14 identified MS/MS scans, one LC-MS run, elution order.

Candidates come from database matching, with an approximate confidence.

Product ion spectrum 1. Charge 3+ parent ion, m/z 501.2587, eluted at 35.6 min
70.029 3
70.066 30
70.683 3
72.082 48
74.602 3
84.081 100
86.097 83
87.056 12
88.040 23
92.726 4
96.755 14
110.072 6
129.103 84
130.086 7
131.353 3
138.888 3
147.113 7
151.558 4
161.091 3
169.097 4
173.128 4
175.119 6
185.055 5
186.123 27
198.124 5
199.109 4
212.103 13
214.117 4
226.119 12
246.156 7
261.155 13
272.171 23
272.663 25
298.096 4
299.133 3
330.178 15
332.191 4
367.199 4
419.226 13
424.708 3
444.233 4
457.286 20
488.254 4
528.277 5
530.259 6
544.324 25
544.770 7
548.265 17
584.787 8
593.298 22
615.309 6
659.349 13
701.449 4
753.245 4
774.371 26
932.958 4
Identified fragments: 70.066 -> Imm-P, 84.081 -> Imm-K-NH3, 86.097 -> Imm-L/I, 87.056 -> Imm-N, 88.040 -> Imm-D, 175.119 -> y1, 186.123 -> int. GK, 198.124 -> b2-H2O, 199.109 -> b2-NH3, 212.103 -> int. PN, 272.171 -> y2, 272.663 -> y5^2, 299.133 -> int. PNS, 330.178 -> y6^2, 444.233 -> y8^2, 457.286 -> y4, 528.277 -> b5, 544.324 -> y5, 544.770 -> y10^2, 584.787 -> y11-NH3^2, 593.298 -> y11^2, 615.309 -> b6, 659.349 -> y6, 774.371 -> y7
Call: KSTPNSIDDSGKPR 99%

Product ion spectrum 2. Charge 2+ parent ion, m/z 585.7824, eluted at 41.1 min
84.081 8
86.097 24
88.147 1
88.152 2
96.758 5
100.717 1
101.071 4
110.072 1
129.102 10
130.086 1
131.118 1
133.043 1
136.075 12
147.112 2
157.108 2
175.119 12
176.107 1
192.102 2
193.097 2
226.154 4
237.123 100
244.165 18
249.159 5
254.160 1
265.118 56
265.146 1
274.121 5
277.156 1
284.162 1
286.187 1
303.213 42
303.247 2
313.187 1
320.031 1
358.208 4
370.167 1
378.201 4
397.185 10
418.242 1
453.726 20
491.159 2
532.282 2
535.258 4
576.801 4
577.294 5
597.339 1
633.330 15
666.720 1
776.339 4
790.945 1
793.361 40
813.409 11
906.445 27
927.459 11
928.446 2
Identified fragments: 84.081 -> Imm-K-NH3, 86.097 -> Imm-L/I, 133.043 -> Imm-C(cam), 136.075 -> Imm-Y, 157.108 -> y1-H2O, 175.119 -> y1, 237.123 -> a2, 249.159 -> int. YI-CO, 265.118 -> b2, 274.121 -> int. IC[+57.0215], 277.156 -> int. YI, 286.187 -> y2-NH3, 303.213 -> y2, 378.201 -> b3, 397.185 -> y6^2, 418.242 -> y3, 453.726 -> y7^2, 532.282 -> y4, 535.258 -> y8^2, 633.330 -> y5, 776.339 -> y6-NH3, 793.361 -> y6, 906.445 -> y7
Call: TYIC[+57.0215]TNDKR 99%

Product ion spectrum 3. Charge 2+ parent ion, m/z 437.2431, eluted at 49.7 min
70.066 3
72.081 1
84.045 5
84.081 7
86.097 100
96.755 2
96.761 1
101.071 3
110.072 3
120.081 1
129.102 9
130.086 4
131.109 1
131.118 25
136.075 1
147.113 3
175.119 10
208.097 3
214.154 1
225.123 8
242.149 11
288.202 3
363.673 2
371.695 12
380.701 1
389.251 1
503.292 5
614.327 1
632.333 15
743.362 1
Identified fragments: 84.045 -> Imm-E-H2O, 86.097 -> Imm-L/I, 101.071 -> Imm-Q, 175.119 -> y1, 214.154 -> a2, 225.123 -> b2-NH3, 242.149 -> b2, 288.202 -> y2, 371.695 -> y6-H2O^2, 380.701 -> y6^2, 389.251 -> y3, 503.292 -> y4, 614.327 -> y5-H2O, 632.333 -> y5, 743.362 -> y6-NH3
Call: LQENTLR 99%

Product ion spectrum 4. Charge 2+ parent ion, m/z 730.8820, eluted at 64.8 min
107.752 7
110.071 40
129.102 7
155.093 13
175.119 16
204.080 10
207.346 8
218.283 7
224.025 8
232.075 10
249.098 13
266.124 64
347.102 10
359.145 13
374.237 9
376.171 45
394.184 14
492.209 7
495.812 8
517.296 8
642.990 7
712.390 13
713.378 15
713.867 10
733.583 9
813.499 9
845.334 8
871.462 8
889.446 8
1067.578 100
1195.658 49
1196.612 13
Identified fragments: 110.071 -> Imm-H, 175.119 -> y1, 249.098 -> b2-NH3, 266.124 -> b2, 376.171 -> b3-H2O, 394.184 -> b3, 871.462 -> y8, 1067.578 -> y10, 1195.658 -> y11
Call: HQQPVITAANPER 90%

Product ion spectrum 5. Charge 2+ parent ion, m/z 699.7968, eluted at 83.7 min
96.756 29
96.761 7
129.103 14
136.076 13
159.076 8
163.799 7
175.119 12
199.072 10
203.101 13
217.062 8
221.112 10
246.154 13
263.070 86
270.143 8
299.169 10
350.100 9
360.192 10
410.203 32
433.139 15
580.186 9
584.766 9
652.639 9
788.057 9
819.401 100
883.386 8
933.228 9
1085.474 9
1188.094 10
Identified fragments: 136.076 -> Imm-Y, 175.119 -> y1, 199.072 -> b2-CH4SO, 246.154 -> y2, 263.070 -> b2, 350.100 -> b3, 410.203 -> y7^2, 433.139 -> b4-H2O, 580.186 -> b5, 819.401 -> y7
Call: M[+15.9949]DSTEPPYSEAR 90%

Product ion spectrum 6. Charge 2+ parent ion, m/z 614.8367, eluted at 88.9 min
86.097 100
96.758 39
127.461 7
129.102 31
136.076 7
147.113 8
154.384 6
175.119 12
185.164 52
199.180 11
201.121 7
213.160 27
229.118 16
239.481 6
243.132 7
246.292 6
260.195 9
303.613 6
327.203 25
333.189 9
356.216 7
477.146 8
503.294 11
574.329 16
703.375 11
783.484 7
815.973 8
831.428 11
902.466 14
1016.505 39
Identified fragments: 86.097 -> Imm-L/I, 175.119 -> y1, 185.164 -> a2, 213.160 -> b2, 327.203 -> b3, 333.189 -> y3, 503.294 -> y5, 574.329 -> y6, 703.375 -> y7, 831.428 -> y8, 902.466 -> y9, 1016.505 -> y10
Call: IVNAQEAGLASR 99%

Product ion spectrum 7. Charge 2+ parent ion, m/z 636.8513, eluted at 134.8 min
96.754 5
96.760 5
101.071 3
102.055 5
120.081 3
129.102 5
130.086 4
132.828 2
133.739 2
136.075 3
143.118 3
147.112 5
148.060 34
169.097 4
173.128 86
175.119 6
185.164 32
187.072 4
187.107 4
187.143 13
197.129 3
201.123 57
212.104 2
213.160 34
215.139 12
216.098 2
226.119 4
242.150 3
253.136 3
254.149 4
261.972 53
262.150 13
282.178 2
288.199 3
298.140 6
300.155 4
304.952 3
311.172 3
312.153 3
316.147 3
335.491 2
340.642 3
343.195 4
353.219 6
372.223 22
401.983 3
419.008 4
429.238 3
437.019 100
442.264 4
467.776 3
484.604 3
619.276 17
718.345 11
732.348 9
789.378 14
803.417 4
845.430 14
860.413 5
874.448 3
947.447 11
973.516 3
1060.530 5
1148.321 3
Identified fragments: 175.119 -> y1, 185.164 -> a2, 213.160 -> b2, 242.150 -> int. AAV, 262.150 -> y2, 343.195 -> int. LSAA, 619.276 -> y6, 718.345 -> y7, 789.378 -> y8, 860.413 -> y9, 947.447 -> y10, 1060.530 -> y11
Call: IVLSAAVANGDSR 99%

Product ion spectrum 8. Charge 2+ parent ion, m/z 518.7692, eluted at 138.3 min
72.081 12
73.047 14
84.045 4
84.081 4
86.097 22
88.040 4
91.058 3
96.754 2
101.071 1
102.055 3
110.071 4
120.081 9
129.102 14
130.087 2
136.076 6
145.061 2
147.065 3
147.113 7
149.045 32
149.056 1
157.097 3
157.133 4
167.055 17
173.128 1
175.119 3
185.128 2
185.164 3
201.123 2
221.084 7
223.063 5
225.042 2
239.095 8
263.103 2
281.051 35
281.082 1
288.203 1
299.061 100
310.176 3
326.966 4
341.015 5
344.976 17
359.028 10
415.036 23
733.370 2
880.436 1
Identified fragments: 72.081 -> Imm-V, 84.081 -> Imm-K-NH3, 88.040 -> Imm-D, 120.081 -> Imm-F, 129.102 -> a2, 130.087 -> y1-NH3, 147.113 -> y1, 157.097 -> b2, 733.370 -> y7, 880.436 -> y8
Call: GVFDVPSTSK 90%

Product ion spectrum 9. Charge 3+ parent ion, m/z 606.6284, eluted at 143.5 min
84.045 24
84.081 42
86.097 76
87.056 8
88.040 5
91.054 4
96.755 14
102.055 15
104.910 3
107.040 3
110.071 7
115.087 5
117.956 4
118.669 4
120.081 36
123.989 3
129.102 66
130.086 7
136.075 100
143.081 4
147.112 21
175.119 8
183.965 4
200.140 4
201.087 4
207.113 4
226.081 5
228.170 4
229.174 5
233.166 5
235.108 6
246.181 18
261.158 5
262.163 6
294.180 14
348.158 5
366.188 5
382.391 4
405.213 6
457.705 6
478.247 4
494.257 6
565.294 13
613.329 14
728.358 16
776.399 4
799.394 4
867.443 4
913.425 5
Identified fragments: 84.045 -> Imm-E-H2O, 84.081 -> Imm-K-NH3, 86.097 -> Imm-L/I, 87.056 -> Imm-N, 102.055 -> Imm-E, 115.087 -> int. AA-CO, 120.081 -> Imm-F, 129.102 -> y1-H2O, 130.086 -> y1-NH3, 136.075 -> Imm-Y, 143.081 -> int. AA, 147.112 -> y1, 201.087 -> int. AE, 207.113 -> int. AY-CO, 235.108 -> int. AY, 294.180 -> y2, 405.213 -> y3-H2O, 494.257 -> y4, 565.294 -> y5, 613.329 -> b5, 728.358 -> y6, 776.399 -> b6, 799.394 -> y7, 913.425 -> y8
Call: KLENQYENAYAAEFK 99%

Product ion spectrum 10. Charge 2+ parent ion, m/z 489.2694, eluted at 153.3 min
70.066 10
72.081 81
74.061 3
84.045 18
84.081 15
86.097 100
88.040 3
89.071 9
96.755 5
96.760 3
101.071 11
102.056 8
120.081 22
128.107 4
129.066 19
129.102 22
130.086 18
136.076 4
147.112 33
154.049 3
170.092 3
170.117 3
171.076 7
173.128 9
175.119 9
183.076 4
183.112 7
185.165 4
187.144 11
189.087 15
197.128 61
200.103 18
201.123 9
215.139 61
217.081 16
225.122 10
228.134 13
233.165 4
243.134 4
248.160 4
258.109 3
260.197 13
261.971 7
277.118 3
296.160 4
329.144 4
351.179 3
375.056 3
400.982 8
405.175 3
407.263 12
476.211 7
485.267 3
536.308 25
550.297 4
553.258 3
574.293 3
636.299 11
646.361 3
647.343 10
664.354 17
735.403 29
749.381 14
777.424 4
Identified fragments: 84.045 -> Imm-E-H2O, 84.081 -> Imm-K-NH3, 86.097 -> Imm-L/I, 101.071 -> Imm-Q, 102.056 -> a1, 120.081 -> Imm-F, 129.102 -> y1-H2O, 130.086 -> y1-NH3, 147.112 -> y1, 200.103 -> int. AQ, 215.139 -> a2, 225.122 -> b2-H2O, 243.134 -> b2, 258.109 -> int. QE, 260.197 -> y2, 277.118 -> int. EF, 296.160 -> b3-H2O, 329.144 -> int. AQE, 405.175 -> int. QEF, 407.263 -> y3, 476.211 -> int. AQEF, 536.308 -> y4, 553.258 -> b5-H2O, 646.361 -> y5-H2O, 647.343 -> y5-NH3, 735.403 -> y6
Call: EIAQEFLK 99%

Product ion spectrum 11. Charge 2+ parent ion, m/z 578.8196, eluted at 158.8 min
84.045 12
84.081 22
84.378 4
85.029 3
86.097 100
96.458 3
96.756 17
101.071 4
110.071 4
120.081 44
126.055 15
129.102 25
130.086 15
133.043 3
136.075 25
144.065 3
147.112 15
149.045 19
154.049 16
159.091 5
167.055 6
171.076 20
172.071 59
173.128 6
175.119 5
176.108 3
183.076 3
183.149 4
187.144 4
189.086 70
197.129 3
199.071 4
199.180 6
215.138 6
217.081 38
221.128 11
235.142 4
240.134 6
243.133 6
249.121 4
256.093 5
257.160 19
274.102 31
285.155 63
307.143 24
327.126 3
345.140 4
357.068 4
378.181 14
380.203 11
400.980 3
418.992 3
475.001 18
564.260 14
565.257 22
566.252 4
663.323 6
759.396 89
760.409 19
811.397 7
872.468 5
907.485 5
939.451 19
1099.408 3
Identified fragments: 84.045 -> Imm-E-H2O, 86.097 -> Imm-L/I, 172.071 -> b2, 175.119 -> y1, 257.160 -> a3, 285.155 -> b3, 380.203 -> y7^2, 759.396 -> y7, 872.468 -> y8
Call: GNILPLSTGER 85%
Likely also present: SEGAFVWAC[+57.0215]K, charge 2, m/z 577.77; its peaks: 147.112 -> y1, 217.081 -> b2, 274.102 -> b3, 307.143 -> y2, 345.140 -> b4, 378.181 -> y3, 564.260 -> y4, 663.323 -> y5

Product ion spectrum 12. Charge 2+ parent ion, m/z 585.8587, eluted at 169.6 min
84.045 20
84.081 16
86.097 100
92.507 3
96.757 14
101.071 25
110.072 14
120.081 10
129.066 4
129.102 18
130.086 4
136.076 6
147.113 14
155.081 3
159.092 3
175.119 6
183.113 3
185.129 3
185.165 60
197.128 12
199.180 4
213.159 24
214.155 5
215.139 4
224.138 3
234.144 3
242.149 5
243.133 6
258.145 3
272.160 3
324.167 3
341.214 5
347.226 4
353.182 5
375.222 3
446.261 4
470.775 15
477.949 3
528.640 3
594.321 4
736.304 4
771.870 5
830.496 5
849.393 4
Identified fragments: 84.045 -> Imm-E-H2O, 84.081 -> Imm-K-NH3, 86.097 -> Imm-L/I, 101.071 -> Imm-Q, 129.066 -> int. AG, 129.102 -> y1-H2O, 130.086 -> y1-NH3, 147.113 -> y1, 185.165 -> a2, 213.159 -> b2, 215.139 -> int. EI-CO, 234.144 -> y2, 243.133 -> int. EI, 341.214 -> b3, 347.226 -> y3, 470.775 -> y9-H2O^2, 830.496 -> y8
Call: LVQAGEIIISK 95%

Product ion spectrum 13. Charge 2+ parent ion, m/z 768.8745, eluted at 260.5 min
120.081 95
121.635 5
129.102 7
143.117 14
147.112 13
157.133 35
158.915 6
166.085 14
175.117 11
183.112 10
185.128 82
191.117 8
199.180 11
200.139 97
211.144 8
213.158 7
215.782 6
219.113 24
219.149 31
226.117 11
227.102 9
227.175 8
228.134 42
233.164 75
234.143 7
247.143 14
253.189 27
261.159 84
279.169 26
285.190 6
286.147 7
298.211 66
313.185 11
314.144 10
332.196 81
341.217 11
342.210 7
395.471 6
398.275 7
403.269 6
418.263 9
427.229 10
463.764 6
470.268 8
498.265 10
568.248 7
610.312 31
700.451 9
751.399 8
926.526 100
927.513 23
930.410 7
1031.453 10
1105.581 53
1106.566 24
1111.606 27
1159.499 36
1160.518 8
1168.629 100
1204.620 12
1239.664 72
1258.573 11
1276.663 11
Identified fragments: 120.081 -> Imm-F, 166.085 -> y1, 200.139 -> a2, 228.134 -> b2, 261.159 -> y2-H2O, 279.169 -> y2, 341.217 -> b3, 1159.499 -> b10, 1258.573 -> b11
Call: NILEDSKDEDVIF 99%

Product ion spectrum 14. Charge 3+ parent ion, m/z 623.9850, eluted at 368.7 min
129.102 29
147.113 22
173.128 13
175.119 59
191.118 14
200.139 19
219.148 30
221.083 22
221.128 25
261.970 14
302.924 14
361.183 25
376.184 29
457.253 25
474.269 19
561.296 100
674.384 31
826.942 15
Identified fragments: 175.119 -> y1, 219.148 -> a2, 361.183 -> y3, 376.184 -> b3, 474.269 -> y4, 561.296 -> y5, 674.384 -> y6
Call: FVEFFGPGVSELSIADR 90%

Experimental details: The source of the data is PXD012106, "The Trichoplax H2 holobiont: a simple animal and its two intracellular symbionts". Origin (species): Trichoplax sp. H2. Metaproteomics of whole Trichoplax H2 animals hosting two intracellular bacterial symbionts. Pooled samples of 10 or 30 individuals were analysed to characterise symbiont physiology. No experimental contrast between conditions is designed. Sample conditions: material: whole animals. Protein cleavage by trypsin. Instrument: Q Exactive (fragmentation by HCD).